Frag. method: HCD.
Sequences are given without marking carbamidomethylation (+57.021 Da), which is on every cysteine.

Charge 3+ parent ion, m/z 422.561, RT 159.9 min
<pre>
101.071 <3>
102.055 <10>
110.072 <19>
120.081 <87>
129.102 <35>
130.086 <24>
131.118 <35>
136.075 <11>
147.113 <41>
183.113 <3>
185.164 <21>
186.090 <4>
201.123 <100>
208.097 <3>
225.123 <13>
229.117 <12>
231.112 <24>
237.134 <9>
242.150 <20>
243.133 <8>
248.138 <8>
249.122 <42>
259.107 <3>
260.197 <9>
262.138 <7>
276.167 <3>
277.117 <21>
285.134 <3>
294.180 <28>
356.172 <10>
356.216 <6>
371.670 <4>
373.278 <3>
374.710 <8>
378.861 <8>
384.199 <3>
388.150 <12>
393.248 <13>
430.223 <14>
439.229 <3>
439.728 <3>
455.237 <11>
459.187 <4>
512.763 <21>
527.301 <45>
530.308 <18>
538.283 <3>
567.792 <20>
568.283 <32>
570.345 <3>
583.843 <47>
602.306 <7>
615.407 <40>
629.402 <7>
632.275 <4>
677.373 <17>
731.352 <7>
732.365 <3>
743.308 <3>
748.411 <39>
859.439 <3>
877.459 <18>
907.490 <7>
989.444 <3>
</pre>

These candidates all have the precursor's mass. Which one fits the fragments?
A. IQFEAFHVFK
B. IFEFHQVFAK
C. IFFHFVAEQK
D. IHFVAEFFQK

(A)

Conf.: 99%
Fragment ions: {"101.071": "Imm-Q", "102.055": "Imm-E", "110.072": "Imm-H", "120.081": "Imm-F", "129.102": "y(1)-H2O", "130.086": "y(1)-NH3", "147.113": "y(1)", "225.123": "b(2)-NH3", "237.134": "internal-HV", "242.150": "b(2)", "249.122": "internal-FE-CO", "259.107": "internal-FE-H2O", "276.167": "y(2)-H2O", "277.117": "internal-FE", "285.134": "internal-FH", "294.180": "y(2)", "356.172": "internal-AFH", "374.710": "y(6)^2", "384.199": "internal-FHV", "393.248": "y(3)", "430.223": "y(7)-H2O^2", "439.229": "y(7)^2", "439.728": "y(7)^2+i", "455.237": "internal-AFHV", "512.763": "y(8)^2", "530.308": "y(4)", "567.792": "y(9)-H2O^2", "568.283": "y(9)-NH3^2", "677.373": "y(5)", "748.411": "y(6)", "859.439": "y(7)-H2O", "877.459": "y(7)"}